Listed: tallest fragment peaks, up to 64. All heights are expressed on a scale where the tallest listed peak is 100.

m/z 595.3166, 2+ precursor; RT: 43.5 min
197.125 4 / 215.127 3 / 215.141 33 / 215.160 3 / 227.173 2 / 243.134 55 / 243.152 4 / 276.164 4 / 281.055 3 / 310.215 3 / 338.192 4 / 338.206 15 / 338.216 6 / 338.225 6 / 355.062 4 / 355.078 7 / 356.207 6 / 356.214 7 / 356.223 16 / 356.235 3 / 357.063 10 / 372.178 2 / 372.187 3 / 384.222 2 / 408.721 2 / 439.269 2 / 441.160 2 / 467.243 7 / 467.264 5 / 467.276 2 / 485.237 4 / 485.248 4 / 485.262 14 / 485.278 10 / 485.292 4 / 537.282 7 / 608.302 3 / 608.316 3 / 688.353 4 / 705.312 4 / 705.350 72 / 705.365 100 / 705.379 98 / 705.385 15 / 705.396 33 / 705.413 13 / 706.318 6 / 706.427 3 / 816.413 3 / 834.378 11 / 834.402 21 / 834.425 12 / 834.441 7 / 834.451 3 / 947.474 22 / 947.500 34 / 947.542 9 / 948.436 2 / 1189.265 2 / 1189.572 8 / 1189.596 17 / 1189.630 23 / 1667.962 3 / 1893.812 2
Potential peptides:
- EILEPAFNTR (almost certain)
Modified residues: none
Calculated mass: 1188.6139 Da
Share of listed intensity explained: 38%
Bonds covered: 6 of 9
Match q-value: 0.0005
Neutral mass: 1188.619 Da
Residues the ladder does not order: E1-I2, F7-N8, T9-R10
Labelled peaks: 215.141 (a2), 243.134 (b2), 276.164 (y2), 338.206 (b3-H2O), 356.214 (b3), 467.243 (b4-H2O), 485.262 (b4), 537.282 (y4), 608.316 (y5), 688.353 (y6-NH3), 705.365 (y6), 816.413 (y7-H2O), 834.402 (y7), 947.500 (y8)

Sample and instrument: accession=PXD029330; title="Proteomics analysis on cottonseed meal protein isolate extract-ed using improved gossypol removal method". In terms of species, the sample is from Gossypium hirsutum. Enzyme: trypsin. MS used: TripleTOF 6600.